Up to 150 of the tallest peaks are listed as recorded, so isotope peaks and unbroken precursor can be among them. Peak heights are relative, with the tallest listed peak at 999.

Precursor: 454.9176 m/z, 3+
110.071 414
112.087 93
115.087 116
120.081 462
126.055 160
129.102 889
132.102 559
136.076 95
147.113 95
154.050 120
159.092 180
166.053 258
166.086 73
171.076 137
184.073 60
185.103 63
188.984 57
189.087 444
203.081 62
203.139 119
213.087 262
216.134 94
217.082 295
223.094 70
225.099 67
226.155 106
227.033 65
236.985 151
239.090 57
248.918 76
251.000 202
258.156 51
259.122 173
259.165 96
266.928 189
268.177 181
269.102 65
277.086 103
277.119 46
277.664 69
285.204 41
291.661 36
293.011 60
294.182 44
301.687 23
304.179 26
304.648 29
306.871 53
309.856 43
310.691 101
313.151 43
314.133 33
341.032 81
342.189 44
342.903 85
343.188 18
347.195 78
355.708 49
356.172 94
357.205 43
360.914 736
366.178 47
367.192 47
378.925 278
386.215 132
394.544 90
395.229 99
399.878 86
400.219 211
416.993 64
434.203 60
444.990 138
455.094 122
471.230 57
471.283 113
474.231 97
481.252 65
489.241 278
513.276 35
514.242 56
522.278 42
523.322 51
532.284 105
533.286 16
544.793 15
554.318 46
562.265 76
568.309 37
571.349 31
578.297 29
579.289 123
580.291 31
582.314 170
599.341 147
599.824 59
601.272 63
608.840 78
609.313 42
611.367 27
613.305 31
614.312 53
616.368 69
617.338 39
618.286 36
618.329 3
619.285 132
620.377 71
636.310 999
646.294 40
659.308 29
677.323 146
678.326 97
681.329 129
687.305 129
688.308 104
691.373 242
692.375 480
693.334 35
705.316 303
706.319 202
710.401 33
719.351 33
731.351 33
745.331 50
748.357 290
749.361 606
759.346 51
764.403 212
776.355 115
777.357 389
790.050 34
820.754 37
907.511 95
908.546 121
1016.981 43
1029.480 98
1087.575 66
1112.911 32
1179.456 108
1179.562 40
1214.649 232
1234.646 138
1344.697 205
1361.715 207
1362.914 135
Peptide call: KRWQKGQREF (99%)
PTMs: none
Elemental formula: C61H95N21O15
Calculated monoisotopic mass: 1361.7317 Da
Matched intensity: 18%
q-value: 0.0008
From protein: Secreted frizzled-related protein 2 (SFRP2, Q96HF1)
Order not shown by the fragments: Q7-E9
Fragment annotation: 636.31: y5; 120.08: imm. F; 764.40: y6; 268.18: b2-NH3; 159.09: imm. W; 582.31: b4-NH3; 599.34: b4; 1234.65: y9; 619.29: y5-NH3; 579.29: y4; 471.28: b3; 112.09: imm. R-NH3; 562.27: y4-NH3; 166.09: y1; 434.20: y3-NH3; 355.71: b5-NH3^2+; 277.12: y2-H2O; 609.31: y9-NH3^2+; 285.20: b2; 291.66: b4-NH3^2+; 571.35: a4; 580.29: y4 iso1
Likely also present: SETRSGSAL, 2+, precursor 454.23. Ions: 132.10: y1; 203.14: y2; 217.08: b2; 347.20: y4; 474.23: b4; 618.29: b6; 691.37: y7; 705.32: b7; 776.36: b8

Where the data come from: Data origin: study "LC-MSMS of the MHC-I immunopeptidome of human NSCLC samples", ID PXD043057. Sample source (organism): Homo sapiens. Experimental condition: material: lung tumor tissue; clinical group: non-small cell lung carcinoma; extract: MHC class I immunoprecipitation (W6/32), eluted peptides. Sample preparation did not include digestion with a protease. Analysis was carried out on orbitrap.